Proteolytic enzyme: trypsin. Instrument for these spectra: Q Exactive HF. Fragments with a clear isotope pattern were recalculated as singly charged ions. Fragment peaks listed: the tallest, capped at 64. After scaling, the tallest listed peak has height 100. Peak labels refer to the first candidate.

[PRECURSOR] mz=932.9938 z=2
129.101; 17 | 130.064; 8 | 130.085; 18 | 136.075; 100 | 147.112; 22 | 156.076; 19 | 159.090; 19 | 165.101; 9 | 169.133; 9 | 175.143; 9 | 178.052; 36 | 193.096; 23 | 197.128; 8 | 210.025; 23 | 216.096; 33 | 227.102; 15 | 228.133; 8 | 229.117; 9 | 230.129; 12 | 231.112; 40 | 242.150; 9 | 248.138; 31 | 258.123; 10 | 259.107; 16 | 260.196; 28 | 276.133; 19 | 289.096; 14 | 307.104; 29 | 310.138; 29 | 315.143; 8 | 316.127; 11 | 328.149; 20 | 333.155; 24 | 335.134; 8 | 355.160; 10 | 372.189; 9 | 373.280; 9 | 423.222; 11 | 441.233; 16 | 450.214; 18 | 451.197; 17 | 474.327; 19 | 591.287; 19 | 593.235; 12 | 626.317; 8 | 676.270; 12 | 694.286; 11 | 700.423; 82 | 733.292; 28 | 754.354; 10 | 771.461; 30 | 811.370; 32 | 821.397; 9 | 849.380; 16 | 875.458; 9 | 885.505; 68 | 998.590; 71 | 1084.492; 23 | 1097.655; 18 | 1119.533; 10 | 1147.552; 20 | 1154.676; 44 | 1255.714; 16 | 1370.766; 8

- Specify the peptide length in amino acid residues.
  Length: 17 residues.

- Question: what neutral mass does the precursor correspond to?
  The expression (m/z − 1.00728) × 2 evaluates to 1863.973 Da.

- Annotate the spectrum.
  immonium Y	136.075
y6+	700.423
y9+	998.590
y8+	885.505
y11+	1154.676
NT internal	216.096
a2+	248.138
y7+	771.461
PET-H2O internal	310.138
y2+	260.196
b3+	333.155
y1+	147.112
PET internal	328.149
b11-H2O+	1147.552
b2+	276.133
y4+	474.327
y10+	1097.655
y1-NH3+	130.085
y1-H2O+	129.101
y12+	1255.714
PETI internal	441.233
b2-NH3+	259.107
b8-H2O+	849.380
PE internal	227.102
b5-NH3+	593.235
b3-NH3+	316.127
b6-NH3+	694.286
b2-H2O+	258.123
NTGV internal	372.189
y3+	373.280
GYN internal	335.134
IN internal	228.133
b3-H2O+	315.143

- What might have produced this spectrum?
  QFGYNTGVINAPETILK (prob. 99%)